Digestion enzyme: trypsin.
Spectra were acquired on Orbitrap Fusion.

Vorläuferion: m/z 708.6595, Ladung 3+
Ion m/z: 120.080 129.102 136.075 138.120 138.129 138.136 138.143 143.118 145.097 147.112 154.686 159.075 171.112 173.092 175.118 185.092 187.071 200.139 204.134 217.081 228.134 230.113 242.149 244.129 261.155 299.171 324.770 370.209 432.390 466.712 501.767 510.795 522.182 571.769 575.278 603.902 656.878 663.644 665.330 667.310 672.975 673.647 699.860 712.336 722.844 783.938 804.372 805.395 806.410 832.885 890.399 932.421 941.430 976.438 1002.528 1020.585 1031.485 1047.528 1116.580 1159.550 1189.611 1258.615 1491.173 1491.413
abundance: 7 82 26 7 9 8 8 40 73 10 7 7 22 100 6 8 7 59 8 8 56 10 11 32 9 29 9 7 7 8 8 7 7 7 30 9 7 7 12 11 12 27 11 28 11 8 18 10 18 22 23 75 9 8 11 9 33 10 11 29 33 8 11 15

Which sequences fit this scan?
TAATDGYDAVQVGYHGVRED
Conf.: 99%

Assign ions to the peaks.
* 575.278 = y5
* 712.336 = y6 +H
* 932.421 = y8 +GY
* 466.712 = y8++
* 1031.485 = y9 +V
* 1159.550 = y10 +Q
* 1258.615 = y11 +V
* 665.330 = y12++ +A
* 722.844 = y13++ +D
* 804.372 = y14++ +Y
* 832.885 = y15++ +G
* 890.399 = y16++ +D
* 976.438 = y18++ +AT
* 173.092 = b2 +TA
* 244.129 = b3 +A
* 571.769 = y10-NH3++
* 145.097 = a2
* 143.118 = internal AV-CO
* 159.075 = internal DA-CO
* 171.112 = internal AV
* 187.071 = internal DA
* 200.139 = internal VQ-CO
* 217.081 = internal TD
* 228.134 = internal VQ
* 299.171 = internal AVQ
* 136.075 = immonium Y

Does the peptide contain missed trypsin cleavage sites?
1 missed: after R18.

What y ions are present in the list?
y5, y6, y8, y9, y10, y11, y12, y13, y14, y15, y16 and y18.